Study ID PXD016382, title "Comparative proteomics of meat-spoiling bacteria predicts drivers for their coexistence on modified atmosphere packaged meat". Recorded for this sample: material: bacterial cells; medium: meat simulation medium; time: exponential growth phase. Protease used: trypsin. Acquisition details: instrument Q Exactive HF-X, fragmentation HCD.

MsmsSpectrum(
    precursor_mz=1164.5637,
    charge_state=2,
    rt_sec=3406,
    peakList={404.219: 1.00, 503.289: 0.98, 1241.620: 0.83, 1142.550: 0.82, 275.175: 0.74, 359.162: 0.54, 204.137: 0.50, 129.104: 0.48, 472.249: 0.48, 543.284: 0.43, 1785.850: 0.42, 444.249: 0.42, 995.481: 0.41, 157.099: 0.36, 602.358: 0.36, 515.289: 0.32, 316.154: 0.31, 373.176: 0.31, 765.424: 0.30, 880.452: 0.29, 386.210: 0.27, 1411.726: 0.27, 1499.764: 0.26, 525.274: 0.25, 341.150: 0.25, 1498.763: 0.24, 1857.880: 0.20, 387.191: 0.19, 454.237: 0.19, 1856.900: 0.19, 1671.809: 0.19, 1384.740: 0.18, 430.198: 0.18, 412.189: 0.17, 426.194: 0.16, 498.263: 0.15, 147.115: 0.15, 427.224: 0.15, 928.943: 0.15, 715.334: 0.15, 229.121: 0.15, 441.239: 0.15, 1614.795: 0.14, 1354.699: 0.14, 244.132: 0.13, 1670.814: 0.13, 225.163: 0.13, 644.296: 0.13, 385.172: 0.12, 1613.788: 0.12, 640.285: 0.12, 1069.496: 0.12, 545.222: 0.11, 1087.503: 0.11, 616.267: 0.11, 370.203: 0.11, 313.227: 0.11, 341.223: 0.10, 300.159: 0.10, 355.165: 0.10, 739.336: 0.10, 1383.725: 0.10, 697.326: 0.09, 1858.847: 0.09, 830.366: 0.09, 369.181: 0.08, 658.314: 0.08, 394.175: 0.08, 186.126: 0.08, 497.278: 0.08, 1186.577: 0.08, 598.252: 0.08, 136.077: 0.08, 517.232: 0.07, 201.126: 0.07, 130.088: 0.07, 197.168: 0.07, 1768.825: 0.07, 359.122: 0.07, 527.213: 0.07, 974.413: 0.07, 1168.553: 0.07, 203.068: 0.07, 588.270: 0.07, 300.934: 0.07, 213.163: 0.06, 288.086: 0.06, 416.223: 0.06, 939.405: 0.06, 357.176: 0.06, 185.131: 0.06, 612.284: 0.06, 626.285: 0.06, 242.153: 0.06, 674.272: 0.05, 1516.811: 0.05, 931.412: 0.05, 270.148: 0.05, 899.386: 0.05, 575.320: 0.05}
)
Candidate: GVSDLAN[Deamidated]GDSGIVFDDYVVEAGK
Probability correct: 99%
Other possibilities: none close
Modified residues: deamidation on N7
Elemental formula: C101H154N24O39
Theoretical neutral mass: 2327.0805 Da
Mass error: +13.9 ppm
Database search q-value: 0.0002
Observed mass: 2327.113 Da
Stretches of unproven order: G1-V2
Fragment assignments: 147.115: y1 | 204.137: y2 | 275.175: y3 | 404.219: y4 | 503.289: y5 | 602.358: y6 | 765.424: y7 | 880.452: y8 | 995.481: y9 | 1142.550: y10 | 1241.620: y11 | 1354.699: y12 | 1411.726: y13 | 1498.763: y14 | 1613.788: y15 | 1670.814: y16 | 1785.850: y17 | 928.943: y18^2 | 157.099: b2 | 244.132: b3 | 359.162: b4 | 472.249: b5 | 543.284: b6 | 658.314: b7 | 715.334: b8 | 830.366: b9 | 974.413: b11 | 1087.503: b12 | 1186.577: b13 | 130.088: y1-NH3 | 186.126: y2-H2O | 386.210: y4-H2O | 387.191: y4-NH3 | 1768.825: y17-NH3 | 341.150: b4-H2O | 454.237: b5-H2O | 525.274: b6-H2O | 697.326: b8-H2O | 899.386: b10-H2O | 1069.496: b12-H2O | 1168.553: b13-H2O | 129.104: a2 | 444.249: a5 | 515.289: a6 | 185.131: int. LA | 201.126: int. DL-CO | 203.068: int. SD | 213.163: int. IV | 229.121: int. DL | 288.086: int. N[Deamidated]GD | 300.159: int. DLA | 316.154: int. SDL | 359.122: int. AN[Deamidated]GD | 373.176: int. DSGI | 136.077: Imm-Y | 1499.764: y14 iso1 | 1614.795: y15 iso1 | 1671.809: y16 iso1